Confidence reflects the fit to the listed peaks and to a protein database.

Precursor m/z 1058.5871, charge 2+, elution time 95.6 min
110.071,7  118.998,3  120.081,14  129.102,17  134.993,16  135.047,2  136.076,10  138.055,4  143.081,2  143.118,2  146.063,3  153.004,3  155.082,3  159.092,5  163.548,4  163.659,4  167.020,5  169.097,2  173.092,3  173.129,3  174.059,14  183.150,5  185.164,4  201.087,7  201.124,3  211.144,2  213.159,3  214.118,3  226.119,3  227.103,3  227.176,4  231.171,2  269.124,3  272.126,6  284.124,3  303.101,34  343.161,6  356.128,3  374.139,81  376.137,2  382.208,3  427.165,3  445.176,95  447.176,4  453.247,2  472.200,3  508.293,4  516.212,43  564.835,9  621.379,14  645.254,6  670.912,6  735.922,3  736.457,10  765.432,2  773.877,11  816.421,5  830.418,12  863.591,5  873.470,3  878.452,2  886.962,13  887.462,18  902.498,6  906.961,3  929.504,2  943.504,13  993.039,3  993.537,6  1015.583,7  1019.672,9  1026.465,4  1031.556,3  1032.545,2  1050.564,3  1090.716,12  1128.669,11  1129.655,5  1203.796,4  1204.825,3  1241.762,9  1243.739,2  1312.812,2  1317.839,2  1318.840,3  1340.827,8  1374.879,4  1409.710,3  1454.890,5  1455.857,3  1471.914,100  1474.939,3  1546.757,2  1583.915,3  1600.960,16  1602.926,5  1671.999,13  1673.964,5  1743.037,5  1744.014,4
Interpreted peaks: {"1471.914": "y14", "445.176": "b4", "374.139": "b3", "516.212": "b5", "303.101": "b2", "887.462": "b17^2+i", "1600.960": "y15", "174.059": "b1", "1671.999": "y16", "886.962": "b17^2", "943.504": "b18^2", "830.418": "b16^2", "1090.716": "y10", "773.877": "b15^2", "736.457": "y14^2", "1019.672": "y9", "110.071": "Imm-H", "201.087": "internal EA", "993.537": "b19^2+i", "272.126": "internal EAA", "343.161": "internal EAAA", "645.254": "b6", "863.591": "y7", "1743.037": "y17", "1454.890": "y14-17", "1203.796": "y11", "227.176": "internal II", "1026.465": "b10", "227.103": "internal EP", "427.165": "b4-18", "213.159": "y2-18", "146.063": "a1", "993.039": "b19^2", "214.118": "internal AAA", "1583.915": "y15-17", "269.124": "internal PGN", "284.124": "internal EPG", "173.092": "internal EA-28", "382.208": "internal PGNL", "356.128": "b3-18", "155.082": "internal PG", "1318.840": "y12+i", "231.171": "y2", "143.081": "internal AA", "453.247": "internal PGNLA", "1546.757": "b15", "1317.839": "y12", "878.452": "b17-17^2"}
Candidate sequences:
1. (+42.01)-MEAAAEPGNLAGVRHIILVL (prob. 0.99)
Modified residues: acetylation on the N-terminus
Chemical formula: C94H158N26O27S
Monoisotopic mass: 2115.1510 Da
Explained intensity: 70%
Cleavages seen: 16 of 19
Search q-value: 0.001
Taxon: Homo sapiens
Observed mass: 2115.160 Da
Order not shown by the fragments: P7-G8, G12-V13, R14-H15

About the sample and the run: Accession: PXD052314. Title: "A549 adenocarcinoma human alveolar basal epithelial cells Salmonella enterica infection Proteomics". Organisms in this study: Escherichia coli and Homo sapiens. Sample conditions: strain: A549; material: cells. The samples were not digested with a protease. Instrument and fragmentation method: Orbitrap Exploris 480, HCD.